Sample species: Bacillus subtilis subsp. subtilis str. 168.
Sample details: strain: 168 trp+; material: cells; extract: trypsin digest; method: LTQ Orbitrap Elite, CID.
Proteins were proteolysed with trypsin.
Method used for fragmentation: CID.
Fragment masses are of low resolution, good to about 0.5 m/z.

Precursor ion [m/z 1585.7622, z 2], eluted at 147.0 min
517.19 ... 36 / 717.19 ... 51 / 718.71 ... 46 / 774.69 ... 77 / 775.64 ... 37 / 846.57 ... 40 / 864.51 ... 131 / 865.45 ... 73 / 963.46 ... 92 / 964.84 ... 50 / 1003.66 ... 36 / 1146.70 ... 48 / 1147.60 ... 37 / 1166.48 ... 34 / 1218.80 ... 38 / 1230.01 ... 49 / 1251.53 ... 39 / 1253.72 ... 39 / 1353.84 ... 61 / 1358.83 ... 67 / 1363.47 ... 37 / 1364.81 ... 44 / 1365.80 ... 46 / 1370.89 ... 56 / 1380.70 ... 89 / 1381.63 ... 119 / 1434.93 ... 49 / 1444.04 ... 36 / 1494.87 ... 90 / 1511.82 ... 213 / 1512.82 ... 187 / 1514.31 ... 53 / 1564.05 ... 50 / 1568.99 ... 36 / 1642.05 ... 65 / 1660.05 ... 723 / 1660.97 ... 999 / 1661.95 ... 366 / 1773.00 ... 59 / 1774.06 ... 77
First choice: (+57.02)-AENYSLEVGSGSFIPGFEDQLVGLEAGAEK (very low)
Neutral mass: 3169.510 Da
Fragment matches: 774.69 (y8+), 1230.01 (y12+), 1358.83 (y13+), 1660.05 (y16+), 1773.00 (y17+), 1218.80 (y24++), 864.51 (b7+), 963.46 (b8+), 1251.53 (b12+), 1511.82 (b14+), 1642.05 (y16-H2O+), 517.19 (b4-H2O+), 846.57 (b7-H2O+), 1003.66 (b9-NH3+), 1146.70 (b11-H2O+), 1380.70 (b13-H2O+), 1381.63 (b13-NH3+), 1494.87 (b14-NH3+), 1370.89 (a13+), 775.64 (y8+ 13C), 865.45 (b7+ 13C), 1512.82 (b14+ 13C), 1774.06 (y17+ 13C)